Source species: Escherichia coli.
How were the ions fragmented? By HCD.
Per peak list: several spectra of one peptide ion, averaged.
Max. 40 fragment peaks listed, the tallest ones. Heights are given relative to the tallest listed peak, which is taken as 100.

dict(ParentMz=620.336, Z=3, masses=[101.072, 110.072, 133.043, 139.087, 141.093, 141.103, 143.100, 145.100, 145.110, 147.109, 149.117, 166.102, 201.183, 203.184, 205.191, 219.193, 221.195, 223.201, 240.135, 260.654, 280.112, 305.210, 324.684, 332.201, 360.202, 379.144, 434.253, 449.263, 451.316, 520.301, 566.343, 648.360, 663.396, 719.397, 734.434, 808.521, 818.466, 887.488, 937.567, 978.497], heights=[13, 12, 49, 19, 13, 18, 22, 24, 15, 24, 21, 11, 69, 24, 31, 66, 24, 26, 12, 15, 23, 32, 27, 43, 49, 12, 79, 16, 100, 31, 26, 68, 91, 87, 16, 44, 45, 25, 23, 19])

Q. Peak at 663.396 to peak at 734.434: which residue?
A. The spacing comes out at 71.038. That corresponds to alanine (A), residue mass 71.037.

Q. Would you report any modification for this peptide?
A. Yes. To be listed: an iTRAQ 8-plex tag on the N-terminus, carbamidomethylation on C7 and an iTRAQ 8-plex tag on K12.

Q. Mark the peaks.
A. 101.07 imm Q, 133.04 imm C(cam), 305.21 whole tag, 332.20 y3++, 379.14 internal-C[Carbamidomethyl]FA, 449.26 b2, 451.32 y1, 520.30 b3, 566.34 y2, 648.36 b4, 663.40 y3, 719.40 b5, 734.43 y4, 818.47 b6, 978.50 b7

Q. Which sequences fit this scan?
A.
1) [iTRAQ8plex]-SGAQAVC[Carbamidomethyl]FAPDK[iTRAQ8plex]	very high, 99%